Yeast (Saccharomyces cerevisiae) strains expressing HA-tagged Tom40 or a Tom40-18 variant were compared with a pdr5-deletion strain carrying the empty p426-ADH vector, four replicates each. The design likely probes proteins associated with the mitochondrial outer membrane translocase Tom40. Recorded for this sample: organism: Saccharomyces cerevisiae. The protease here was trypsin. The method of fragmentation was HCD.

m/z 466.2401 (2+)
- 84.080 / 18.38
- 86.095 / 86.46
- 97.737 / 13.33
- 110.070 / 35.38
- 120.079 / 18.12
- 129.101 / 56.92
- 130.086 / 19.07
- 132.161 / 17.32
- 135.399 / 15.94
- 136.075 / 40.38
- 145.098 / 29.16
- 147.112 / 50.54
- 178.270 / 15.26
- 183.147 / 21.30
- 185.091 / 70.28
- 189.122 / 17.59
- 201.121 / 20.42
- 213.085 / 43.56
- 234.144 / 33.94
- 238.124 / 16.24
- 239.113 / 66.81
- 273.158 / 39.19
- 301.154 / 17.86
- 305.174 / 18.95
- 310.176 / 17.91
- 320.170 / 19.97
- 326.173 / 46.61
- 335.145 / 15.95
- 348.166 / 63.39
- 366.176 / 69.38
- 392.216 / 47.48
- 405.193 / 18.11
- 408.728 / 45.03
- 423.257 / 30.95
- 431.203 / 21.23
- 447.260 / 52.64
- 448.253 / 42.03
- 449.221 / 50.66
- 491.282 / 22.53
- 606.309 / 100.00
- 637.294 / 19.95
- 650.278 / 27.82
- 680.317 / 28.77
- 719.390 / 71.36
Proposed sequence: DPLDVSASK
Match confidence: confident
Modified residues: none | Calculated mass: 930.4658 Da | Mass error: -0.2 ppm | Share of listed intensity explained: 46% | Bonds covered: 7 of 8 | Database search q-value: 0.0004 | Measured neutral mass: 930.466 Da | Cleavage: one end was not made by the enzyme
Peaks accounted for:
- immonium K-NH3, 84.080
- immonium L/I, 86.095
- y1-H2O, 129.101
- y1-NH3, 130.086
- y1, 147.112
- a2, 185.091
- b2, 213.085
- y2, 234.144
- b3, 326.173
- y4, 392.216
- y8^2, 408.728
- y5, 491.282
- y6, 606.309
- b7-H2O, 680.317
- y7, 719.390